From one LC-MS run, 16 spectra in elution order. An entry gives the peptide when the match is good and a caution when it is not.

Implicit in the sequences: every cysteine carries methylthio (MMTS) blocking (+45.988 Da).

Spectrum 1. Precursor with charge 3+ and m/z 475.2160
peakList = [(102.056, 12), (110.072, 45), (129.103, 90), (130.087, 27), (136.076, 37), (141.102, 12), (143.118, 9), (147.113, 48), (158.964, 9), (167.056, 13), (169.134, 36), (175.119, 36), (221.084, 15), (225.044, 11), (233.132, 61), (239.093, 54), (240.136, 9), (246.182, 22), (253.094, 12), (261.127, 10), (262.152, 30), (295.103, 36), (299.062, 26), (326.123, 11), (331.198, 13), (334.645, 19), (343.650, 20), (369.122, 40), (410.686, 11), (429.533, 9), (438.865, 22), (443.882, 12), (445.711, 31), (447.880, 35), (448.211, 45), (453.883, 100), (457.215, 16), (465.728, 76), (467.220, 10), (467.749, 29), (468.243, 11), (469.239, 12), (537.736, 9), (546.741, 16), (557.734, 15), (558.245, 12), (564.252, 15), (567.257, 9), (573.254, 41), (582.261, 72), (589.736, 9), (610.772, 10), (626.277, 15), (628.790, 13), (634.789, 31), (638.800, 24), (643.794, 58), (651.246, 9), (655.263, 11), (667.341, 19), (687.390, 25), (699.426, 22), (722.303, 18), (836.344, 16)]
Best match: M(+15.99)IASDSHRPEVK, carrying a calcium ion in place of two protons (+37.947 Da) at an undetermined site
Conf.: 90%
Source protein: Bcl-2-associated transcription factor 1 (BCLAF1, Q9NYF8) | Position in protein: 537-548
Fragment ions:
imm(H)	110.072
y1-H2O	129.103
y1-NH3	130.087
y1	147.113
a2	233.132
y2	246.182
b2	261.127
y7^2+	445.711
precursor-CH4SO^3+	453.883
y9-H2O^2+	537.736
y9^2+	546.741
y10-H2O^2+	573.254
y10^2+	582.261
b10^2+	589.736
y11^2+	638.800

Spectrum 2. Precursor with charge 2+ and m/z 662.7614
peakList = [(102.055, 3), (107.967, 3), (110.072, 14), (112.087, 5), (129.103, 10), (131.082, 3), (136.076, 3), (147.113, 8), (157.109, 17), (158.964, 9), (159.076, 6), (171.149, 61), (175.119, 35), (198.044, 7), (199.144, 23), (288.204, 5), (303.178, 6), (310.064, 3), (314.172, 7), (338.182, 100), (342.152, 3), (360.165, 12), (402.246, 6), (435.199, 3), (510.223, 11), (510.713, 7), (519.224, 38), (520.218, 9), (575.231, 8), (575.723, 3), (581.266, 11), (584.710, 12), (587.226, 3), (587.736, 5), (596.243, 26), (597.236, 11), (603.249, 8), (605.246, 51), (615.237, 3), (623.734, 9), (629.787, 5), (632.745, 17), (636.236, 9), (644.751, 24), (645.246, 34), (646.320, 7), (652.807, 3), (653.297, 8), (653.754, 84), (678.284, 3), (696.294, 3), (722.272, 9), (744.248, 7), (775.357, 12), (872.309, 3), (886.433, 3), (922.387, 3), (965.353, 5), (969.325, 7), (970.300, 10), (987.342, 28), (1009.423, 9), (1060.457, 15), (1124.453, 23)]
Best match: DGDYRDQDYR + a sodium ion in place of a proton (+21.982 Da) (site open)
Conf.: 90%
Source protein: RNA-binding protein 10 (RBM10, P98175) | Position in protein: 99-108
Fragment ions:
imm(R-NH3)	112.087
imm(Y)	136.076
y1-H2O	157.109
y1	175.119
b3	310.064
y2	338.182
y3-H2O	435.199
y4	581.266
precursor-H2O^2+	653.754
y5-H2O	678.284
y5	696.294
b6	744.248
b7	872.309
b8-H2O	969.325
b8	987.342

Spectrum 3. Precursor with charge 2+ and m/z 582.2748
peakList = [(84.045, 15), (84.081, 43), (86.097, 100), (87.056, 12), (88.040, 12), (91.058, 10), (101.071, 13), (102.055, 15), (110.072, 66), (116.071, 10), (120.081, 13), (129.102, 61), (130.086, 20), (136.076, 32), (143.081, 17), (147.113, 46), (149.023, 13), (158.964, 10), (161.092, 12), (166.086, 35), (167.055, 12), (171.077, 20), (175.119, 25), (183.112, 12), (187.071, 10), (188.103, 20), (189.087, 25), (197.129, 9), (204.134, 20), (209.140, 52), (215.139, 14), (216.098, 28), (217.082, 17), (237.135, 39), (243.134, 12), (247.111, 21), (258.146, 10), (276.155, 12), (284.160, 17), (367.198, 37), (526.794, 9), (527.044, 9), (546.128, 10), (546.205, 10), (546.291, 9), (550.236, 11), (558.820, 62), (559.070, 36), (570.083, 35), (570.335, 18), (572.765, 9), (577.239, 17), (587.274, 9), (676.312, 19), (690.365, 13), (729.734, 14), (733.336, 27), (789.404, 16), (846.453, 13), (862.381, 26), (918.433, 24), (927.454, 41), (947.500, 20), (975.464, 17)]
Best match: STLENQNW(+15.99)R
Conf.: 60%
Fragment ions:
imm(E-H2O)	84.045
imm(L/I)	86.097
imm(N)	87.056
imm(Q)	101.071
imm(E)	102.055
a2	161.092
b2-H2O	171.077
y1	175.119
b2	189.087
b3-H2O	284.160
y5	733.336
y6	862.381
y7	975.464

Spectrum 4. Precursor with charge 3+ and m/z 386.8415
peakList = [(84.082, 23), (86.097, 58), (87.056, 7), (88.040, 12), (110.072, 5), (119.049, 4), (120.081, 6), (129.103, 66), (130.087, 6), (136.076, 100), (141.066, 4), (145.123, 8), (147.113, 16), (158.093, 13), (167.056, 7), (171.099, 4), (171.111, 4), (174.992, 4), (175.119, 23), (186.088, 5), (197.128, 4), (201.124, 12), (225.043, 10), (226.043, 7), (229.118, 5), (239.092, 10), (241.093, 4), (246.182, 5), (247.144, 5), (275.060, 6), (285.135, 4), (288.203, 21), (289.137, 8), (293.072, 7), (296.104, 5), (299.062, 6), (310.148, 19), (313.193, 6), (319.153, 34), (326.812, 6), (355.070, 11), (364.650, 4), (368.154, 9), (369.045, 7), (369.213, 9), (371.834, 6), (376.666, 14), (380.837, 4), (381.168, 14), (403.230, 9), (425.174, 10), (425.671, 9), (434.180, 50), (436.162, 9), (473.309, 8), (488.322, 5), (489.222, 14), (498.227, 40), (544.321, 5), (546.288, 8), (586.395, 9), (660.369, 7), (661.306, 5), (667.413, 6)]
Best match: YKDDPVDLR with a calcium ion in place of two protons (+37.947 Da); the site is not settled
Conf.: 90%
Source protein: Thyroid hormone receptor-associated protein 3 (THRAP3, Q9Y2W1) | Position in protein: 710-718
Fragment ions:
imm(K-NH3)	84.082
imm(L/I)	86.097
imm(D)	88.040
imm(Y)	136.076
y1-NH3	158.093
y1	175.119
internal PV	197.128
y2	288.203
y5-H2O^2+	310.148
y5^2+	319.153
y6-NH3^2+	368.154
y6^2+	376.666
precursor-H2O^3+	380.837
precursor-NH3^3+	381.168
y7-H2O^2+	425.174
y7-NH3^2+	425.671
y7^2+	434.180
b7^2+	436.162
y8-H2O^2+	489.222
y8^2+	498.227

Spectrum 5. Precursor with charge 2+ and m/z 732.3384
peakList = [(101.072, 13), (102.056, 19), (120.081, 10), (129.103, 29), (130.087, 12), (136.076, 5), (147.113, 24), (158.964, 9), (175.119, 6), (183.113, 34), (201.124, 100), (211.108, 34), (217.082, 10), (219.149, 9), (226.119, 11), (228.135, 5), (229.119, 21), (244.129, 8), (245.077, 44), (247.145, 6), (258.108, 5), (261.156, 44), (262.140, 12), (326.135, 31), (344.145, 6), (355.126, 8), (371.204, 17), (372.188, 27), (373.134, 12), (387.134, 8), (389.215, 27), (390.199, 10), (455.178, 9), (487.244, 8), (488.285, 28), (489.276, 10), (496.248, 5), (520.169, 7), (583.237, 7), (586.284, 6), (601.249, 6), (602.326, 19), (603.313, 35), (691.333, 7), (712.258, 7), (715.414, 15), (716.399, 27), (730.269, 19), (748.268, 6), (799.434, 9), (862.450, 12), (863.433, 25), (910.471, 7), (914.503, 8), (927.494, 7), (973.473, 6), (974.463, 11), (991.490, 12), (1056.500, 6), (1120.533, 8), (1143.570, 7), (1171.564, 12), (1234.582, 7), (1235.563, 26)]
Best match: EVDEQM(+15.99)LN(+0.98)VQNK
Conf.: 90%
Fragment ions:
imm(Q)	101.072
a1	102.056
y1-H2O	129.103
y1-NH3	130.087
y1	147.113
a2	201.124
b2-H2O	211.108
internal DE-CO	217.082
internal VQ	228.135
b2	229.119
y2-NH3	244.129
internal DE	245.077
internal EQ	258.108
y2	261.156
b3-H2O	326.135
b3	344.145
internal DEQ-H2O	355.126
y3-H2O	371.204
y3-NH3	372.188
internal DEQ	373.134
y3	389.215
b4-H2O	455.178
y4	488.285
y8^2+	496.248
internal DEQM(+15.99)	520.169
b5-H2O	583.237
y5-NH3	586.284
b5	601.249
y5	603.313
y6	716.399
b6-H2O	730.269
y7-CH4SO	799.434
y7	863.433
y8-CH4SO	927.494
y8-NH3	974.463
y8	991.490
y9	1120.533
y10-CH4SO	1171.564
y10	1235.563

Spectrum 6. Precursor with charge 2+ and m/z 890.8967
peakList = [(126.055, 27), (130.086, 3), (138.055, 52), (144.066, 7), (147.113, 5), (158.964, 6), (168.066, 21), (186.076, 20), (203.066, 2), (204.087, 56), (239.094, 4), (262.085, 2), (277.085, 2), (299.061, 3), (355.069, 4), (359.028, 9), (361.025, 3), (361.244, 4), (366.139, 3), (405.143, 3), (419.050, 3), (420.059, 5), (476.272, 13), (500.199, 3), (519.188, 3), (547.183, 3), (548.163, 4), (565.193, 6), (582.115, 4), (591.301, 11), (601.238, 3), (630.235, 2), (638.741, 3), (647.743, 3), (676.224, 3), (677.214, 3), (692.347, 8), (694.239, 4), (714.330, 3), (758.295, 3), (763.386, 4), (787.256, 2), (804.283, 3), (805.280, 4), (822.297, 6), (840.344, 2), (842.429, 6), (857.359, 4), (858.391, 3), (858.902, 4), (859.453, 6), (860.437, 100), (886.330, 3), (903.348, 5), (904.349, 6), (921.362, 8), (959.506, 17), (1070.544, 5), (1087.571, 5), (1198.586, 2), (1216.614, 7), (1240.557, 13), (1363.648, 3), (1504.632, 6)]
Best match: SDTNM(+15.99)EQVPATN(+0.98)DTIK
Conf.: 99%
Source protein: Mitogen-activated protein kinase kinase kinase 7 (MAP3K7, O43318) | Position in protein: 331-346
Fragment ions:
y1-NH3	130.086
y1	147.113
b2	203.066
internal NM(+15.99)	262.085
internal M(+15.99)E	277.085
y3	361.244
internal M(+15.99)EQ	405.143
y4	476.272
internal PATN(+0.98)D	500.199
internal NM(+15.99)EQ	519.188
b5-H2O	547.183
b5-NH3	548.163
b5	565.193
y5	591.301
b6-CH4SO	630.235
b6-H2O	676.224
b6-NH3	677.214
y6	692.347
b6	694.239
b7-CH4SO	758.295
y7	763.386
b7-H2O	804.283
b7	822.297
y8-H2O	842.429
b8-CH4SO	857.359
precursor-CH4SO^2+	858.902
y8	860.437
b8-H2O	903.348
b8-NH3	904.349
b8	921.362
y9	959.506
y10-NH3	1070.544
y10	1087.571
y11-H2O	1198.586
y11	1216.614
y12	1363.648

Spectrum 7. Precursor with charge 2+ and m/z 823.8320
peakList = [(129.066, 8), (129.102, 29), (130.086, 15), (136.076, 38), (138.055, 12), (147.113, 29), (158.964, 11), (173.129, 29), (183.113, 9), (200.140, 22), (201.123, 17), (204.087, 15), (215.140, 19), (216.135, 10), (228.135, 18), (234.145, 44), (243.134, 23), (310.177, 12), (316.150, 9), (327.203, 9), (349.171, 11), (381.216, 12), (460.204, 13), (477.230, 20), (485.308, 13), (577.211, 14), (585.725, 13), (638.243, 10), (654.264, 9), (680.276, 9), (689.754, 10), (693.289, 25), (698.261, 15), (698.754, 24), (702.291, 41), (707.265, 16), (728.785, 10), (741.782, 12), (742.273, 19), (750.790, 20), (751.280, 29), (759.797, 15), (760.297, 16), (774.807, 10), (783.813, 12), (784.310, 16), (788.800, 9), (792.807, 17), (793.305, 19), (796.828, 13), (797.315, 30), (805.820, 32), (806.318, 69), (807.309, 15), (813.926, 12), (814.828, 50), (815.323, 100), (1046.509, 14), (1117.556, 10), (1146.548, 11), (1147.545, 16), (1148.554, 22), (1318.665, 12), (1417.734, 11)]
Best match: IEYNDQNDGSCDVK via the M+1 peak
Conf.: 45%
Fragment ions:
y1-H2O	129.102
y1-NH3	130.086
imm(Y)	136.076
y1	147.113
a2	215.140
b2	243.134
y6	654.264
y7-H2O	751.280
precursor-NH3^2+	814.828
precursor-NH3^2+ M+1	815.323

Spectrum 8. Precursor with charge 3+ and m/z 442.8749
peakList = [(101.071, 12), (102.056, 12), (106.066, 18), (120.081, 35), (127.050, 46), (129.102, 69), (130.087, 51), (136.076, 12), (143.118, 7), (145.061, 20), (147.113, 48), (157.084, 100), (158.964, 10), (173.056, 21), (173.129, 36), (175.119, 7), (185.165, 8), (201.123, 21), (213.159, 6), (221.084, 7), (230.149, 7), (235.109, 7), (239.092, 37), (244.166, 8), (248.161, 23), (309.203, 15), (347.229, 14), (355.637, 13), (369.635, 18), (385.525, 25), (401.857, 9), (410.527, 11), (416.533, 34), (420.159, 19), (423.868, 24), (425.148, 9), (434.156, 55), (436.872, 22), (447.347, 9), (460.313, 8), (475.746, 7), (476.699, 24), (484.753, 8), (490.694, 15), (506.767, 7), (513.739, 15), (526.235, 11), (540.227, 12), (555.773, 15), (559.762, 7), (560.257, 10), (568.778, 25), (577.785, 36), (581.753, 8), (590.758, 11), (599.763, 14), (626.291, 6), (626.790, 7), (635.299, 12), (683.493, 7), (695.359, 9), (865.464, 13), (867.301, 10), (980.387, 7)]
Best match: GDGEVLEEIVTK + a calcium ion in place of two protons (+37.947 Da) (site open)
Conf.: 90%
Source protein: ADP-ribosylation factor-like protein 6-interacting protein 4 (ARL6IP4, Q66PJ3) | Position in protein: 200-211
Fragment ions:
imm(E)	102.056
y1-H2O	129.102
y1-NH3	130.087
a2	145.061
y1	147.113
b2	173.056
y2-H2O	230.149
y2	248.161
y3	347.229
y10^3+	385.525
y11^3+	423.868
precursor-H2O^3+	436.872
y4	460.313
y8-H2O^2+	475.746
y8^2+	484.753
y10-H2O^2+	568.778
y10^2+	577.785
y11-H2O^2+	626.291
y11-NH3^2+	626.790
y11^2+	635.299
b8	867.301
b9	980.387

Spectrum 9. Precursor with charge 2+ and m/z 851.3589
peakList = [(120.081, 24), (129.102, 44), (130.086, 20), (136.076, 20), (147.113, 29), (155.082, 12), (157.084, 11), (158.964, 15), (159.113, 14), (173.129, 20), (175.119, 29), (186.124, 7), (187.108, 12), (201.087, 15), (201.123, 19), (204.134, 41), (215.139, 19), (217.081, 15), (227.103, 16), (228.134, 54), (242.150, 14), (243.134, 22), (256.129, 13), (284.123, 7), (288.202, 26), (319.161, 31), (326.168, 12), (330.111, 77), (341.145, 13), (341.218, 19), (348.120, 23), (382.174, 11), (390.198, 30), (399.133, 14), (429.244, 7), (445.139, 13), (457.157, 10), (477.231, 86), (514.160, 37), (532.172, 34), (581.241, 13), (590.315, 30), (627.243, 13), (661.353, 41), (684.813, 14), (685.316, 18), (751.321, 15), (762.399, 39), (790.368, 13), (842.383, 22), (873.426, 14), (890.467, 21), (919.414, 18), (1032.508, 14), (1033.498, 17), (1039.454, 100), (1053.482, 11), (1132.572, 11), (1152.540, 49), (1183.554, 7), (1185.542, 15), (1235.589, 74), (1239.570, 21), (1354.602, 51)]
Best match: EAM(+15.99)N(+0.98)SICQTALSADGK
Conf.: 99%
Source protein: ORC ubiquitin ligase 1 (OBI1, Q5W0B1) | Position in protein: 265-280
Fragment ions:
y1-H2O	129.102
y1-NH3	130.086
y1	147.113
internal SI-CO	173.129
y2-H2O	186.124
y2-NH3	187.108
b2	201.087
internal SI	201.123
y2	204.134
b3-CH4SO	284.123
y3	319.161
b3-H2O	330.111
b3	348.120
y4	390.198
b4-H2O	445.139
y5	477.231
b5-H2O	532.172
y6	590.315
y7	661.353
y14^2+	751.321
y8	762.399
y9-NH3	873.426
y9	890.467
y10	1039.454
y11	1152.540
y12	1239.570
y13	1354.602

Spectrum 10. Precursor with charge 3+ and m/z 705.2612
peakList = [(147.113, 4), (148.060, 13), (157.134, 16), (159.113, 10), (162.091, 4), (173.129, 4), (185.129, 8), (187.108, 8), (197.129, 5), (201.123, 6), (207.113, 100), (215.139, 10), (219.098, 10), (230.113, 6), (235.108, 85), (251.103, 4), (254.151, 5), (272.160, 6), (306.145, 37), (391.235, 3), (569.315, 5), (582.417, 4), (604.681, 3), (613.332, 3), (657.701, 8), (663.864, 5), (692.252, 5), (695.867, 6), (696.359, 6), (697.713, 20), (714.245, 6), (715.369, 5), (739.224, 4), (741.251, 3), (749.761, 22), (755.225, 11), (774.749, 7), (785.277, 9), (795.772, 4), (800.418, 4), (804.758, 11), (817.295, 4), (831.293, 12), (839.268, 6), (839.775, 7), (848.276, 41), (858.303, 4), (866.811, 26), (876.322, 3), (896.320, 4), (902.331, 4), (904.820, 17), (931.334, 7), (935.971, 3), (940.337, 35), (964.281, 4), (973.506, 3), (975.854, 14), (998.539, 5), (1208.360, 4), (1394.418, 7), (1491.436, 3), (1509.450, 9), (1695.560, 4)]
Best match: YAALSVDGEDENEGEDYAE + a calcium ion in place of two protons (+37.947 Da) (site open)
Conf.: 90%
Source protein: Eukaryotic translation initiation factor 4B (EIF4B, P23588) | Position in protein: 593-611
Fragment ions:
y1	148.060
a2	207.113
y2	219.098
b2	235.108
internal ALS-H2O	254.151
internal ALS	272.160
b3	306.145
y8	964.281
y10	1208.360
y12	1394.418
y13-H2O	1491.436
y13	1509.450
y15	1695.560

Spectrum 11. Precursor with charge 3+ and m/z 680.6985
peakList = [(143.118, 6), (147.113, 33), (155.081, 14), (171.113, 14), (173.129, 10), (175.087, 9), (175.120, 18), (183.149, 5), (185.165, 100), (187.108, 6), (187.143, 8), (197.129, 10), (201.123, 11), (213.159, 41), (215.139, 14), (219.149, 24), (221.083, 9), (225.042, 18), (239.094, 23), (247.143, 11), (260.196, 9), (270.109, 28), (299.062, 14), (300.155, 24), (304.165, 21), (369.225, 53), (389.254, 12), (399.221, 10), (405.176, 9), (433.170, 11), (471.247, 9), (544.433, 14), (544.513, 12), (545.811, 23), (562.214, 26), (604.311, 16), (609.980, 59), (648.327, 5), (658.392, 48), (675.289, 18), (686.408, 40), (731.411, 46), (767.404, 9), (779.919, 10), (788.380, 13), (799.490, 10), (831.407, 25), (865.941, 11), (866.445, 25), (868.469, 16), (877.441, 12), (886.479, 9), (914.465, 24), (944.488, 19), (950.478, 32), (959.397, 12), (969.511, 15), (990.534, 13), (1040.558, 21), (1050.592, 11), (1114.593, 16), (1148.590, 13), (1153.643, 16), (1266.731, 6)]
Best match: VLPGDYEILATHPTW(+15.99)ALK
Conf.: 70%
Fragment ions:
y1	147.113
a2	185.165
b2	213.159
y2	260.196
internal PGD	270.109
internal PGDY	433.170
internal PGDYE	562.214
y16^3+	609.980
y6	731.411
y13^2+	779.919
y15^2+	865.941
y7	868.469
y16^2+	914.465
y8	969.511
y9	1040.558
y10	1153.643
y11	1266.731

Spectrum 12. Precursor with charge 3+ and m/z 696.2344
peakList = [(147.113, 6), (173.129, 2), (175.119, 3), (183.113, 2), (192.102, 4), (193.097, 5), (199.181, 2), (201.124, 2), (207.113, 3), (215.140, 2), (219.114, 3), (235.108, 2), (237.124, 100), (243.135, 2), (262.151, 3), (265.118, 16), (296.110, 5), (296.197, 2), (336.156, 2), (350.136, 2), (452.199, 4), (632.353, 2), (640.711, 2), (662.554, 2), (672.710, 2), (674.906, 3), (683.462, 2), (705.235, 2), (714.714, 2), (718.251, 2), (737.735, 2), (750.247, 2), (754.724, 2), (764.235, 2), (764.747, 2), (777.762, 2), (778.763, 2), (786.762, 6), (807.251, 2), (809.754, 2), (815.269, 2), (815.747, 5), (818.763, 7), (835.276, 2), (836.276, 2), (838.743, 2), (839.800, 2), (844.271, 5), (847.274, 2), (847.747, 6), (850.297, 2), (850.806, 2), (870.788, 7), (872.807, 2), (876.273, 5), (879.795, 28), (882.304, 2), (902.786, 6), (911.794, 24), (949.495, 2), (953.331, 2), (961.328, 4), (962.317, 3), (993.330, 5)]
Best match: TYADYESVNECM(+15.99)EGVCK and a calcium ion in place of two protons (+37.947 Da), position not fixed by the fragments
Conf.: 90%
Source protein: Enhancer of rudimentary homolog (ERH, P84090) | Position in protein: 18-34
Fragment ions:
y1	147.113
internal YA-CO	207.113
internal YA	235.108
a2	237.124
b2	265.118
y2	296.110
b3	336.156
internal YAD	350.136
y4	452.199
y11-CH4SO^2+	640.711
y16^3+	662.554
y11^2+	672.710
precursor-CH4SO^3+	674.906
y13-CH4SO^2+	786.762
y13-H2O^2+	809.754
y13^2+	818.763
y14-CH4SO^2+	844.271
y14^2+	876.273
y15-CH4SO^2+	879.795
y15-H2O^2+	902.786
y15^2+	911.794
y16-CH4SO^2+	961.328
y16^2+	993.330

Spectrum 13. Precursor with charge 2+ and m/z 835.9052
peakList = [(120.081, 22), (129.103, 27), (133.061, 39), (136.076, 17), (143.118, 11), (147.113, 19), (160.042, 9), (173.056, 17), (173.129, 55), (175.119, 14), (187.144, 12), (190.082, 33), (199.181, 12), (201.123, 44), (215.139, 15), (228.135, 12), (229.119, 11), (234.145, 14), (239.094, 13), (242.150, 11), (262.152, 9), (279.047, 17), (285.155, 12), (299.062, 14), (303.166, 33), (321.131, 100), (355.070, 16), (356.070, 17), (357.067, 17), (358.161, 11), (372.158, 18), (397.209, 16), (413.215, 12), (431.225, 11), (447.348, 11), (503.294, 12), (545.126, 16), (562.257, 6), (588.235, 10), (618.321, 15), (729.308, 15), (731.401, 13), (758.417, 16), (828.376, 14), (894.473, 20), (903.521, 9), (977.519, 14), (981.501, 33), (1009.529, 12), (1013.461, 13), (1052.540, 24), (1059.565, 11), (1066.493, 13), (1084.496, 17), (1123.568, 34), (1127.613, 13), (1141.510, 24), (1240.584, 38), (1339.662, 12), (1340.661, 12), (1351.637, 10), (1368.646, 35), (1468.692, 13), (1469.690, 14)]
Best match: ECISIHVGQAGVQIGN
Conf.: 99%
Fragment ions:
y1	133.061
y2-NH3	173.056
y2	190.082
internal AGV	228.135
b2	279.047
y3-H2O	285.155
y3	303.166
y4-H2O	413.215
y4	431.225
b11-H2O^2+	562.257
b6	729.308
b7	828.376
b9	1013.461
b10-H2O	1066.493
b10	1084.496
b11	1141.510
b12	1240.584
b13	1368.646

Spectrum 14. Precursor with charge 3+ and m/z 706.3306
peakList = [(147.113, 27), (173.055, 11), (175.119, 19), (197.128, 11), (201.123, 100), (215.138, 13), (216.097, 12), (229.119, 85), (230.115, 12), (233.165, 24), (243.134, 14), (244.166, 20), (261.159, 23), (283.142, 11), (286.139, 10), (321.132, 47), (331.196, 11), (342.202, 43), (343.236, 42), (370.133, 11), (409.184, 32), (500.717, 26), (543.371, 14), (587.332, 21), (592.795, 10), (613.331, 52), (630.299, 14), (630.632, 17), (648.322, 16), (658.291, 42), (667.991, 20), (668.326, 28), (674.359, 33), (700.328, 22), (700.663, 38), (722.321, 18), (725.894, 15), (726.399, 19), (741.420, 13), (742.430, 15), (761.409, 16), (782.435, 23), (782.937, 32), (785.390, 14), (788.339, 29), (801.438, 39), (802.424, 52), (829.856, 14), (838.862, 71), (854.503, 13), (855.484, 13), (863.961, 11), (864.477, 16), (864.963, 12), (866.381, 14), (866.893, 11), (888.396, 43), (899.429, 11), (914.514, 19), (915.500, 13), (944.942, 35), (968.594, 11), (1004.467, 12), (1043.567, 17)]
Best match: DLLVTGAYEISDQSGGAGGLR, carrying a calcium ion in place of two protons (+37.947 Da) at an undetermined site
Conf.: 40%
Fragment ions:
y1	175.119
a2	201.123
internal QS	216.097
b2	229.119
internal TGA	230.115
b3	342.202
y7	587.332
y19^3+	630.299
y19^3+ M+1	630.632
y20^3+	667.991
y20^3+ M+1	668.326
y8	674.359
precursor-H2O^3+	700.328
precursor-NH3^3+	700.663
y9-NH3	785.390
y16^2+	788.339
y9	802.424
y17-H2O^2+	829.856
y17^2+	838.862
y18^2+	888.396
y10-H2O	899.429
y19^2+	944.942
y11	1004.467

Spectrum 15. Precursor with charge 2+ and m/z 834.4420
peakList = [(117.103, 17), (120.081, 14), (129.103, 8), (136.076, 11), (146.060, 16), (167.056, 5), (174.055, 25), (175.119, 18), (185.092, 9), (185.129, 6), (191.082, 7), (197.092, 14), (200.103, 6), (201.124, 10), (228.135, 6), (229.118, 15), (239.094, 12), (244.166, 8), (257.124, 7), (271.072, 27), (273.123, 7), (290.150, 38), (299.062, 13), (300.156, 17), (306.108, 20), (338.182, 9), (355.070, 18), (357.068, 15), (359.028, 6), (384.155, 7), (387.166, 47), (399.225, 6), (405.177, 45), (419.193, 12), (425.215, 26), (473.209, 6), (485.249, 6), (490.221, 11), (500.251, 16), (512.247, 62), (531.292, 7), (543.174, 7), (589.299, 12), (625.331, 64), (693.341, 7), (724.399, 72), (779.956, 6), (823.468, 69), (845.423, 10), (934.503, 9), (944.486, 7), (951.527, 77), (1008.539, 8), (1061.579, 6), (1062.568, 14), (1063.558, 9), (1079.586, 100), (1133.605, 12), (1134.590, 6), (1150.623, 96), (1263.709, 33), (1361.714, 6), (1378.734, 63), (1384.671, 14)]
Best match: VW(+3.99)DLAQQVVLSSYR
Conf.: 85%
Source protein: Methylosome protein WDR77 (WDR77, Q9BQA1) | Position in protein: 151-164
Fragment ions:
imm(Y)	136.076
y1	175.119
internal LA	185.129
internal AQ	200.103
internal LS	201.124
internal QV	228.135
internal DL	229.118
internal QQ	257.124
b2	290.150
internal DLA	300.156
internal W(+3.99)D	306.108
y2	338.182
b3-H2O	387.166
b3	405.177
internal W(+3.99)DL	419.193
y3	425.215
b4-H2O	500.251
y4	512.247
y9-H2O^2+	531.292
b5	589.299
y5	625.331
y6	724.399
y7	823.468
b7	845.423
y8-NH3	934.503
b8	944.486
y8	951.527
y9-H2O	1061.579
y9-NH3	1062.568
y9	1079.586
y10-NH3	1133.605
y10	1150.623
y11	1263.709
y12-NH3	1361.714
y12	1378.734

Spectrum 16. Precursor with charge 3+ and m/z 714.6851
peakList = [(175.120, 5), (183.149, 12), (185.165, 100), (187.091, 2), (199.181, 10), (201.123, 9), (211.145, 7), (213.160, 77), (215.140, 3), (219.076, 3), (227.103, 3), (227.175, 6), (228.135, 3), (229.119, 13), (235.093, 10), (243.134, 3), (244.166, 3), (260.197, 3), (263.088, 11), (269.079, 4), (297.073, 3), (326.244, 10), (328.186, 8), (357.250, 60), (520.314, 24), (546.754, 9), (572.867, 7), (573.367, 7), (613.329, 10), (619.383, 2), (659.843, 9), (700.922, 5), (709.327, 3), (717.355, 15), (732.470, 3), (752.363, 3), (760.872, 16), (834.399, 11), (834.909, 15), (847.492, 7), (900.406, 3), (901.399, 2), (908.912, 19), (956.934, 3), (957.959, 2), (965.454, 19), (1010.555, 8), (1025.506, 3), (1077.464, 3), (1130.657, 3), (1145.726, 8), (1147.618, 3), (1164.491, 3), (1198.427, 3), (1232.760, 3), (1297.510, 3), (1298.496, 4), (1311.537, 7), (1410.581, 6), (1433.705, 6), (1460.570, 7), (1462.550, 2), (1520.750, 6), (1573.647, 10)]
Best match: VLLCFSN(+0.98)GNHYDIVYPIK
Conf.: 98%
Source protein: OTU domain-containing protein 4 (OTUD4, Q01804) | Position in protein: 139-156
Fragment ions:
internal PI-CO	183.149
a2	185.165
internal LL-CO	199.181
internal DI-CO	201.123
internal PI	211.145
b2	213.160
internal LL	227.175
internal DI	229.119
internal LC-CO	235.093
y2	260.197
internal LC	263.088
internal CF-CO	269.079
internal CF	297.073
b3	326.244
internal DIV	328.186
y3	357.250
y4	520.314
y5	619.383
y11^2+	659.843
y12^2+	717.355
y6	732.470
y13-NH3^2+	752.363
y13^2+	760.872
y7	847.492
y15^2+	908.912
y16-NH3^2+	956.934
y16^2+	965.454
y8	1010.555
y9	1147.618
b12	1410.581
y12	1433.705
y13	1520.750

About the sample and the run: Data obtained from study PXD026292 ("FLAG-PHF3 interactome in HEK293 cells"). The sample was sourced from Homo sapiens. The study identifies PHF3 as a reader of the phosphorylated RNA polymerase II C-terminal domain and a regulator of transcription and mRNA stability. This dataset maps the PHF3 interactome: FLAG-tagged PHF3 was transiently expressed in HEK293T cells and immunoprecipitated with anti-FLAG beads, with empty-vector immunoprecipitations as controls, across several independent experiments. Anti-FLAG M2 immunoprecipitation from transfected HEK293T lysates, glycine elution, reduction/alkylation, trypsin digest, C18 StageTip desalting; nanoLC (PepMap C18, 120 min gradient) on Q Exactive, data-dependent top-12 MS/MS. Sample details: strain: HEK293T; material: cells (anti-FLAG immunoprecipitate); treatment: empty vector control; time: 48 h after transfection; extract: glycine eluate, trypsin digest. The digestion used trypsin. Instrument and fragmentation method: Q Exactive, HCD.